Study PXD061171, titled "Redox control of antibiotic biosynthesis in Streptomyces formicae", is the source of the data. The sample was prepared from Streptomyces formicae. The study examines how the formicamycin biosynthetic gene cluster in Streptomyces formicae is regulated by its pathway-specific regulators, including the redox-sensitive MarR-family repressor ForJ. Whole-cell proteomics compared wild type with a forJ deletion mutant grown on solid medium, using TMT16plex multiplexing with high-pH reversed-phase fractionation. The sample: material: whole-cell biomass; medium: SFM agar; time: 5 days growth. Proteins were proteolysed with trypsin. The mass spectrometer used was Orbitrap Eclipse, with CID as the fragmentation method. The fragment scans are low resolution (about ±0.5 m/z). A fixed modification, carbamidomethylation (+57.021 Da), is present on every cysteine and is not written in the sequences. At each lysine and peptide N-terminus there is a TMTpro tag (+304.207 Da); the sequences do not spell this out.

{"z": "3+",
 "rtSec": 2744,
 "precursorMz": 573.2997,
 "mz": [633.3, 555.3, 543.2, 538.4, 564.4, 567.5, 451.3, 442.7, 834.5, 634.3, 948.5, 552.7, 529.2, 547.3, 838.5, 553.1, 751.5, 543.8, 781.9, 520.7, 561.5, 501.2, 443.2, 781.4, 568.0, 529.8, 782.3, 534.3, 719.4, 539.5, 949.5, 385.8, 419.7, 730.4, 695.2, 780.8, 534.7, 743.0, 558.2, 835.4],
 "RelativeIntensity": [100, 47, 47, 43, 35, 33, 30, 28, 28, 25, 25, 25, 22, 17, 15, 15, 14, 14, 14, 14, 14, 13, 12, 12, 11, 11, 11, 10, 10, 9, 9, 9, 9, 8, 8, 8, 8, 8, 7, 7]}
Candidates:
  VSVEDNHPYRPT 0.99
PTMs: only the fixed ones | Elemental formula: C69[13C]7H117N19[15N]2O24 | Error: +1.0 ppm | Intensity explained: 43% | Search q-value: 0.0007 | From protein: Histidine kinase/HSP90-like ATPase domain-containing protein (KY5_7120, A0A291QKP2) | Protein positions: 96-107 | Taxon: Streptomyces formicae | Measured neutral mass: 1716.877 Da | Peptide ends: one end was not made by the enzyme | Order not fixed by the main ion series: V1-E4, P8-R10, P11-T12
Labelled peaks:
y5: 633.3
y6^2: 385.8
y7^2: 442.7
b4: 719.4
b5: 834.5
b6: 948.5
b7^2: 543.2
b10^2: 751.5
prec-H2O^3: 567.5
y5+i: 634.3
b5+i: 835.4
b6+i: 949.5